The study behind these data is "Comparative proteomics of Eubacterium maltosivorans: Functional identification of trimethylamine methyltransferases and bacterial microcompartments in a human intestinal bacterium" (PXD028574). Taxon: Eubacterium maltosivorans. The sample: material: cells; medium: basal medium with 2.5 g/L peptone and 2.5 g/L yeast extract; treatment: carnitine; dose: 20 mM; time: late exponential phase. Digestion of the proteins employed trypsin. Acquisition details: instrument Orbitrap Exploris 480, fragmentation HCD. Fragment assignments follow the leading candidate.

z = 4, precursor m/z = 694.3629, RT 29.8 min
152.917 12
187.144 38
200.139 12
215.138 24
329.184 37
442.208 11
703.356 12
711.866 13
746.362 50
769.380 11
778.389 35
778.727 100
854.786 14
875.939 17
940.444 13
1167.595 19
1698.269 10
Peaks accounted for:
  746.36 y8
  442.21 y9^2+
  940.44 y10
  711.87 y16^2+
  769.38 y17^2+
  875.94 y19^2+
  778.39 y24^3+
  215.14 b2
  329.18 b3
  703.36 y16-NH3^2+
  187.14 a2
Assignment: TLNIPEDKLNVN(+0.98)GGAIALGHPVGASGCR
Certainty: 85%
Monoisotopic mass: 2773.4181 Da | Error: +1.6 ppm | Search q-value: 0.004 | Protein match: Acetyl-CoA acetyltransferase (CPZ25_015195, A0A4V1GMA6) | Order not shown by the fragments: T1-L2, P5-L9, N10-V11, G13-L18, P21-R28